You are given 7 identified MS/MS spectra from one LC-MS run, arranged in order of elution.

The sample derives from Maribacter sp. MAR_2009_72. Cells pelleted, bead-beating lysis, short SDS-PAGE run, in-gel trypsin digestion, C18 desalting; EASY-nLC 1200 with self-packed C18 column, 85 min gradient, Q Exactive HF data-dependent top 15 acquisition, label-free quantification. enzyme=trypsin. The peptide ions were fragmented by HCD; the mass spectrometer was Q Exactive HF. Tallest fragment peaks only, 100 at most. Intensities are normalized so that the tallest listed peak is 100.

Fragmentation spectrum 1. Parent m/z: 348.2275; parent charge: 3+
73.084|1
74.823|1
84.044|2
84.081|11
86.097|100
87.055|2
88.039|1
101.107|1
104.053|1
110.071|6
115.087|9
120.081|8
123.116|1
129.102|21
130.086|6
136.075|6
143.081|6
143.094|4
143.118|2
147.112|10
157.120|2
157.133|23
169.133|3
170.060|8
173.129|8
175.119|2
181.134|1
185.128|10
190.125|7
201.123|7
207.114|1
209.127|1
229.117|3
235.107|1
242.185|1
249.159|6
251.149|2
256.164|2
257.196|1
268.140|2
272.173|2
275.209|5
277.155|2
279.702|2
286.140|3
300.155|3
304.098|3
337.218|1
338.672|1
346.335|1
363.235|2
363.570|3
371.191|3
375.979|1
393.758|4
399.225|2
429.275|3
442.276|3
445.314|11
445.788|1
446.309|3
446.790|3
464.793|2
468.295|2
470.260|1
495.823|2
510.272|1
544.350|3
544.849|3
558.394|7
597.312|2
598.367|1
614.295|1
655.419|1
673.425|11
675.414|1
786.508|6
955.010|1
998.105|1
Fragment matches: immonium K-NH3 = 84.08, immonium L/I = 86.10, immonium D = 88.04, immonium K = 101.11, int. AA-CO = 115.09, y1-H2O = 129.10, y1-NH3 = 130.09, int. AA = 143.08, y1 = 147.11, a2 = 157.13, b2 = 185.13, int. LD-CO = 201.12, int. LD = 229.12, int. IK = 242.19, b3 = 256.16, y2-H2O = 257.20, y2 = 275.21, y5 2+ = 279.70, int. DIG = 286.14, int. ALD = 300.16, y6 2+ = 337.22, int. AALD = 371.19, y7 2+ = 393.76, int. LDIG = 399.23, y8 2+ = 429.28, y4 = 445.31, y9 2+ = 464.79, y5 = 558.39, y6-H2O = 655.42, y6 = 673.43, y7 = 786.51
Sequences that fit: {"IAALDIGIKK as its M+1 isotope": "99%"}
Calculated monoisotopic mass: 1040.6594 Da; Explained intensity: 69%; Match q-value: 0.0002; Measured neutral mass: 1041.661 Da (M+1 peak)

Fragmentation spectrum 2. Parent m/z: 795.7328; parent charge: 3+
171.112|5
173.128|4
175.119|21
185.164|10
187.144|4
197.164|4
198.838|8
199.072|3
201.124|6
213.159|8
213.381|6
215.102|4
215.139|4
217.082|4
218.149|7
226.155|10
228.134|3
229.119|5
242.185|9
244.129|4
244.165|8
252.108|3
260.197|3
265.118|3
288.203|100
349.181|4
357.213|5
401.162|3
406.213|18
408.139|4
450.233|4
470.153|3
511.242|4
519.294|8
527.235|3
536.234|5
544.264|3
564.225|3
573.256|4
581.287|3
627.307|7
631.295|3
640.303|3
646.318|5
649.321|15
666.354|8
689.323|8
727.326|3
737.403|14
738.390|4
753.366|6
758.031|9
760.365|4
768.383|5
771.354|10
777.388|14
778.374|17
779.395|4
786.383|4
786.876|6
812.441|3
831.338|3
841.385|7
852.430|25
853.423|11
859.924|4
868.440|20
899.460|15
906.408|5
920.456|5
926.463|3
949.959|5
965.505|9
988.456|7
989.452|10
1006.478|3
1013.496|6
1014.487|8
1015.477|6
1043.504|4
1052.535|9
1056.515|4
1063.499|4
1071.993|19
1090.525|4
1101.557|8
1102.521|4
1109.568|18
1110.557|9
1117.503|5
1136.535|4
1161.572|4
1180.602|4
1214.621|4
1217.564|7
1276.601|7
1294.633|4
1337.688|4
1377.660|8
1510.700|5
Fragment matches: y2-NH3 = 201.12, y2 = 218.15, b2 = 242.19, b3 = 357.21, y4 = 406.21, int. DEY = 408.14, y5 = 519.29, int. KDEY = 536.23, int. PKSENA = 627.31, b5 = 649.32, y6 = 666.35, y7 = 737.40, y8 = 852.43, b16 2+ = 859.92, y17 2+ = 868.44, y18 2+ = 949.96, y9 = 965.51, y19 2+ = 1014.49, y10 = 1052.54, y20-NH3 2+ = 1063.50, y20 2+ = 1071.99, b9 = 1090.53, y11 = 1109.57, b21-H2O 2+ = 1110.56, y12 = 1180.60, y13 = 1294.63, y15 = 1510.70
Sequences that fit: {"IKDEYPKSENAGSIDAFIGMAK as its M+1 isotope": "99%"}
Calculated monoisotopic mass: 2383.1730 Da; Explained intensity: 33%; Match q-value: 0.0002; Measured neutral mass: 2384.177 Da (M+1 peak)

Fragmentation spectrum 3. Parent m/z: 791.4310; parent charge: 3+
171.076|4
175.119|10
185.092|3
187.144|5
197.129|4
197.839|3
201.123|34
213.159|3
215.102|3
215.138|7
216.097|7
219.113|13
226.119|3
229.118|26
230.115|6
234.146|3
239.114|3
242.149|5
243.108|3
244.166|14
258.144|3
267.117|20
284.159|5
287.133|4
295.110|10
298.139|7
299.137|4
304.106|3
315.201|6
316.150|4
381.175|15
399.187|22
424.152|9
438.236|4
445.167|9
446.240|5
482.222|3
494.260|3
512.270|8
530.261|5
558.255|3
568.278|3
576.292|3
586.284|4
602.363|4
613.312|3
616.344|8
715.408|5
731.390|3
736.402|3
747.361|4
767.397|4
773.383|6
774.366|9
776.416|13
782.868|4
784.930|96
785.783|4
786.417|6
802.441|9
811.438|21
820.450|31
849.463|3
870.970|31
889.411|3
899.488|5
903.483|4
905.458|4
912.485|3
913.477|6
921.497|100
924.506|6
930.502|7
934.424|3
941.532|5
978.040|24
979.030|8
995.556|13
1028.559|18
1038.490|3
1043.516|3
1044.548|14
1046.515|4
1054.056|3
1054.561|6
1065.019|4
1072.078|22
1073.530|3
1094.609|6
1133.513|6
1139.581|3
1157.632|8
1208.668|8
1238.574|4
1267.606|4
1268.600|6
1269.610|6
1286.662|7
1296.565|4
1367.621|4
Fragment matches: y1 = 175.12, int. TI-CO = 187.14, int. TI-H2O = 197.13, a2 = 201.12, int. VI = 213.16, int. TI = 215.14, int. SQ = 216.10, b2 = 229.12, b3-H2O = 298.14, b3 = 316.15, b4-H2O = 399.19, b5-H2O = 512.27, y5 = 602.36, b6-H2O = 613.31, y12 2+ = 736.40, y13-NH3 2+ = 776.42, y13 2+ = 784.93, y14-H2O 2+ = 811.44, y14 2+ = 820.45, y15 2+ = 870.97, y16-H2O 2+ = 912.49, y16 2+ = 921.50, y8-NH3 = 924.51, y8 = 941.53, y17 2+ = 978.04, y18 2+ = 1028.56, y19 2+ = 1072.08
Sequences that fit: {"DLSTITTAPPNRYPIESQVIR as its M+1 isotope": "99%"}
Calculated monoisotopic mass: 2370.2543 Da; Explained intensity: 56%; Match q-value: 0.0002; Measured neutral mass: 2371.271 Da (M+1 peak)

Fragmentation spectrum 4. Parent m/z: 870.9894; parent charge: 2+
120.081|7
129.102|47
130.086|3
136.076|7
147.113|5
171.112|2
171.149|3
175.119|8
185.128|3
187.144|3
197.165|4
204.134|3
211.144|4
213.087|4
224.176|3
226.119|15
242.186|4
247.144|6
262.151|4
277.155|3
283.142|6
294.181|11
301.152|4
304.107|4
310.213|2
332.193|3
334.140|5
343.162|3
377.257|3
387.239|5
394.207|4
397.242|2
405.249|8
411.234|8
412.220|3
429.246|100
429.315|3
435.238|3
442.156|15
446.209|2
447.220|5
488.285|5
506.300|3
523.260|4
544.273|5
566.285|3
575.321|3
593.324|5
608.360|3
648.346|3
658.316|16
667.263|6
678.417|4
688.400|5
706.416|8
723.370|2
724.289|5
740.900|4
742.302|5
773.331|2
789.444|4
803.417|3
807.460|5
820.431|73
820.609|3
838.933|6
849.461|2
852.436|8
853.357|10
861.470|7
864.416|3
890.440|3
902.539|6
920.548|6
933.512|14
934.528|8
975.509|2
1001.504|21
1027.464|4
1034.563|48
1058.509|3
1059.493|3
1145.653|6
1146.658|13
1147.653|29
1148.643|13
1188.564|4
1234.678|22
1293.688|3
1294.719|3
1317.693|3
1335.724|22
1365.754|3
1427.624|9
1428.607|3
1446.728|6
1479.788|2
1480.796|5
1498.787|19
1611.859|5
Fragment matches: immonium F = 120.08, immonium Y = 136.08, y1 = 175.12, int. IP = 211.14, b2-H2O = 224.18, b2 = 242.19, int. VF = 247.14, y2 = 262.15, int. LY = 277.16, a3 = 377.26, b3-H2O = 387.24, b3 = 405.25, b4-H2O = 488.29, b4 = 506.30, y4 = 523.26, b5-H2O = 575.32, b5 = 593.32, a6 = 678.42, b6-H2O = 688.40, b6 = 706.42, y6 = 723.37, y13-H2O 2+ = 740.90, b7-H2O = 789.44, b7 = 807.46, y7 = 820.43, b8-H2O = 902.54, b8 = 920.55, y8 = 933.51, y9 = 1034.56, y10 = 1147.65, y11 = 1234.68, y12 = 1335.72, y13 = 1498.79, y14 = 1611.86
Sequences that fit: {"KLYTSITIPTVFNSR as its M+1 isotope": "99%"}
Calculated monoisotopic mass: 1738.9618 Da; Explained intensity: 43%; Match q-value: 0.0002; Measured neutral mass: 1739.964 Da (M+1 peak)

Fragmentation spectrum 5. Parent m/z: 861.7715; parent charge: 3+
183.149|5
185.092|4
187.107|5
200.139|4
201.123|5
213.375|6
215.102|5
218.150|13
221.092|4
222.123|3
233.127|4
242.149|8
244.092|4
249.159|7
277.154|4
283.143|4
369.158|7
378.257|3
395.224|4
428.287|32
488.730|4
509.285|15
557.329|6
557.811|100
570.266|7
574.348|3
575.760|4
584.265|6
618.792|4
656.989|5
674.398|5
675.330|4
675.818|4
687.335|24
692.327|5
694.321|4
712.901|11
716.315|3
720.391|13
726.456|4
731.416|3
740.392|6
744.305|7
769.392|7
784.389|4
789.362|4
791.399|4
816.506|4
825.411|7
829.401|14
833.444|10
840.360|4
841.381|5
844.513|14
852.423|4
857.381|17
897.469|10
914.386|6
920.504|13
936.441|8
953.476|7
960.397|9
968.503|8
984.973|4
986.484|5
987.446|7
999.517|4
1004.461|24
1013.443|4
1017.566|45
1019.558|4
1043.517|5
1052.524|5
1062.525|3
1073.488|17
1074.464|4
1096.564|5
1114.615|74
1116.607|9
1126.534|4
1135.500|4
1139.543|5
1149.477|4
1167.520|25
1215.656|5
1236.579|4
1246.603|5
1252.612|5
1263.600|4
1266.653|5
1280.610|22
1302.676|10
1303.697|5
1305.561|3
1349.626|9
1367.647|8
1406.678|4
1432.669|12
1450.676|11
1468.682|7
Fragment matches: int. PS = 185.09, y2-H2O = 200.14, y2-NH3 = 201.12, y2 = 218.15, b2 = 221.09, int. YL-CO = 249.16, int. YL = 277.15, y4 = 428.29, y9 2+ = 509.29, y5 = 557.33, y10 2+ = 557.81, b10 2+ = 584.27, b12-NH3 2+ = 675.82, int. PPSLYE = 687.34, a7 = 716.32, y6 = 720.39, b7 = 744.31, a8 = 829.40, b8-NH3 = 840.36, b8 = 857.38, y8 = 920.50, b9 = 1004.46, y9 = 1017.57, y10 = 1114.62, b20 2+ = 1126.53, b10 = 1167.52, y11 = 1215.66, a11 = 1252.61, b11 = 1280.61, b12-H2O = 1349.63, b12 = 1367.65, b13-H2O = 1450.68, b13 = 1468.68
Sequences that fit: {"YGTNGNHIFYLSTPPSLYEPIAK as its M+1 isotope": "99%"}
Calculated monoisotopic mass: 2581.2853 Da; Explained intensity: 59%; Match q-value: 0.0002; Measured neutral mass: 2582.293 Da (M+1 peak)

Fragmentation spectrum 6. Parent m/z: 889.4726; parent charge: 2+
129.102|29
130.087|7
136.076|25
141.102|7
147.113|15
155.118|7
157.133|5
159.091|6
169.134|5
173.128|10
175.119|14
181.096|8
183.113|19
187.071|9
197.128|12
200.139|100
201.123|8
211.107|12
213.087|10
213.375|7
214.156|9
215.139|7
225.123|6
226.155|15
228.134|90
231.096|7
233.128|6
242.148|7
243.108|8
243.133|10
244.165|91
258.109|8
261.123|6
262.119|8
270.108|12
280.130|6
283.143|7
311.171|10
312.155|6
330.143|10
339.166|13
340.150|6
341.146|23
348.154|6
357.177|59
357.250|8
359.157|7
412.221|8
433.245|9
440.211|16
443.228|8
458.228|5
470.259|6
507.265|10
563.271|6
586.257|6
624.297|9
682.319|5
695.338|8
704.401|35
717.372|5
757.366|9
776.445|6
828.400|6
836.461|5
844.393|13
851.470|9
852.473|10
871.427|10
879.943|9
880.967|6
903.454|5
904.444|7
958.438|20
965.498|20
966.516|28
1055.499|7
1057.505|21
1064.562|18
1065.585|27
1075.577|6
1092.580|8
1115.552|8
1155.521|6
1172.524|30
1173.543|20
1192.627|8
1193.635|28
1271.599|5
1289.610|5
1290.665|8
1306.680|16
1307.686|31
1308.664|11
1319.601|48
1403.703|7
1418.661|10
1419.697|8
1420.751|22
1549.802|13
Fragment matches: y1-H2O = 129.10, y1-NH3 = 130.09, immonium Y = 136.08, y1 = 147.11, int. SI-CO = 173.13, int. SI-H2O = 183.11, a2 = 200.14, int. SI = 201.12, b2-NH3 = 211.11, int. IE-CO = 215.14, int. IE-H2O = 225.12, y2-H2O = 226.16, b2 = 228.13, int. PY-CO = 233.13, int. NGA = 243.11, int. IE = 243.13, y2 = 244.17, int. PY = 261.12, int. NF = 262.12, int. PYS-H2O = 330.14, b3-H2O = 339.17, b3-NH3 = 340.15, int. PYS = 348.15, b3 = 357.18, y3 = 357.25, b4 = 470.26, b6-NH3 = 624.30, b7-NH3 = 695.34, y6 = 704.40, y7 = 851.47, y7 13C = 852.47, precursor-NH3 2+ = 879.94, y8 = 965.50, b10-NH3 = 1055.50, y9 = 1064.56, y11 = 1192.63, y11 13C = 1193.64, y12 = 1306.68, y12 13C = 1307.69, b13 = 1419.70
Sequences that fit: {"NIELNGAVNFPYSIPK as its M+2 isotope": "98%"}
Calculated monoisotopic mass: 1774.9254 Da; Explained intensity: 55%; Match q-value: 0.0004; Measured neutral mass: 1776.931 Da (M+2 peak)

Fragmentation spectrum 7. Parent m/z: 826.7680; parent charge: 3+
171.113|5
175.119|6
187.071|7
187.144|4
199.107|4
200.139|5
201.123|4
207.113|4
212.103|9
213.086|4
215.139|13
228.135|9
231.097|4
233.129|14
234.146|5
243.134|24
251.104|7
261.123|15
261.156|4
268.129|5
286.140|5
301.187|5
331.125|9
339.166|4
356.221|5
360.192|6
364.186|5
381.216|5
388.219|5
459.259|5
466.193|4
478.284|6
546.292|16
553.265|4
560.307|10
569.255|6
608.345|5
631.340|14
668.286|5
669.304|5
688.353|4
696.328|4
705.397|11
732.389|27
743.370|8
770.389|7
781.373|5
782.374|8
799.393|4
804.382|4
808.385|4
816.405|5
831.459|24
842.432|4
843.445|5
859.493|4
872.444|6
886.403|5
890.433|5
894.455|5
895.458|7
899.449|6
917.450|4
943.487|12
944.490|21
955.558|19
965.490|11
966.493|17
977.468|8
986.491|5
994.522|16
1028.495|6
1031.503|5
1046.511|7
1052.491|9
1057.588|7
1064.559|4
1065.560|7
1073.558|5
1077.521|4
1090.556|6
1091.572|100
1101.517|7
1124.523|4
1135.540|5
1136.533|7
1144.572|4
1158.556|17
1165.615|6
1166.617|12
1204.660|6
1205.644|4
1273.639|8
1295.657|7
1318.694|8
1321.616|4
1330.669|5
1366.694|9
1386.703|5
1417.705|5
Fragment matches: int. IN-CO = 200.14, int. LS = 201.12, int. TE-H2O = 213.09, a2 = 215.14, int. IN = 228.14, int. TE = 231.10, int. PY-CO = 233.13, b2 = 243.13, int. PY = 261.12, y3 = 301.19, b3 = 356.22, int. PYV = 360.19, int. YVT = 364.19, y4 = 388.22, y5 = 459.26, y11 2+ = 546.29, y6 = 560.31, y7 = 631.34, b7 = 688.35, y8 = 732.39, b8-NH3 = 799.39, b8 = 816.41, y9 = 831.46, y17 2+ = 895.46, b9-H2O = 899.45, b9 = 917.45, y19-H2O 2+ = 965.49, y10 = 994.52, b10-H2O = 1028.50, b10 = 1046.51, y11-H2O = 1073.56, y11 = 1091.57, y12 = 1204.66, b12 = 1273.64, y13 = 1318.69, b13 = 1386.70
Sequences that fit: {"IELSSSAQTEINLPYVTATASGPK as its M+1 isotope": "99%"}
Calculated monoisotopic mass: 2476.2697 Da; Explained intensity: 49%; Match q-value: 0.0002; Measured neutral mass: 2477.282 Da (M+1 peak)